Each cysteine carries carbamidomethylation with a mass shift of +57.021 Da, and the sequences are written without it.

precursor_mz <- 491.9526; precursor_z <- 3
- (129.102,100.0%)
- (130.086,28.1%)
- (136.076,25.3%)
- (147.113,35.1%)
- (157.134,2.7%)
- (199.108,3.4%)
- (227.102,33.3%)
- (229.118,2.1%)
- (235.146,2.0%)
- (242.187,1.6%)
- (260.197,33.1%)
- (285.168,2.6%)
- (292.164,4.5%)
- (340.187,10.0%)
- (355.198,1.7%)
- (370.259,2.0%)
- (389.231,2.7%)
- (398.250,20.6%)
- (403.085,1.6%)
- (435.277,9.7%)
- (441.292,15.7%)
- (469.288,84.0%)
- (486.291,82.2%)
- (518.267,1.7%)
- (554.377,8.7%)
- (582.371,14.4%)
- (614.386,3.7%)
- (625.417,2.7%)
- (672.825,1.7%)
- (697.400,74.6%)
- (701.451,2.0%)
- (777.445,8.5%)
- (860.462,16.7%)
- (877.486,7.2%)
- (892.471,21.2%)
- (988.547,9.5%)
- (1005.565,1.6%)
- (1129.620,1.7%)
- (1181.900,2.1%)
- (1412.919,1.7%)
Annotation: 147.113 = y1 +K | 260.197 = y2 +I | 486.291 = y4 +PE | 614.386 = y5 +K | 777.445 = y6 +Y | 389.231 = y6^2 | 892.471 = y7 +D | 1005.565 = y8 +I | 285.168 = b3 +RAG | 398.250 = b4 +L | 469.288 = b5 +A | 235.146 = b5^2 | 582.371 = b6 +I | 697.400 = b7 +D | 860.462 = b8 +Y | 988.547 = b9 +K | 129.102 = y1-18 | 130.086 = y1-17 | 242.187 = y2-18 | 370.259 = a4 | 441.292 = a5 | 554.377 = a6 | 199.108 = int(PE-28) | 227.102 = int(PE) | 229.118 = int(ID) | 292.164 = int(YK) | 340.187 = int(PEI) | 355.198 = int(KPE) | 136.076 = imm Y
Peptide: RAGLAIDYKPEIK, almost certain, 99%
Molecular formula: C67H112N18O19; Calculated mass: 1472.8351 Da; Precursor mass error: +0.6 ppm; Cleavages seen: 9 of 12; From protein: 2-hydroxyacid dehydrogenase (NVIE_016370, A0A060HH33); Residues: 26-38; Neutral mass: 1472.836 Da

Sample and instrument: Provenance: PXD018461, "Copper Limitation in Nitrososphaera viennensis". The sample under study is from Nitrososphaera viennensis EN76. Experimental condition: strain: EN76; material: cells; treatment: copper limitation (TETA chelator); time: 13 days; extract: TRIzol protein extract. Protease used: trypsin. Spectrometer: Q Exactive Plus. Processing: isotope clusters collapsed and converted to charge 1; other peaks left as measured.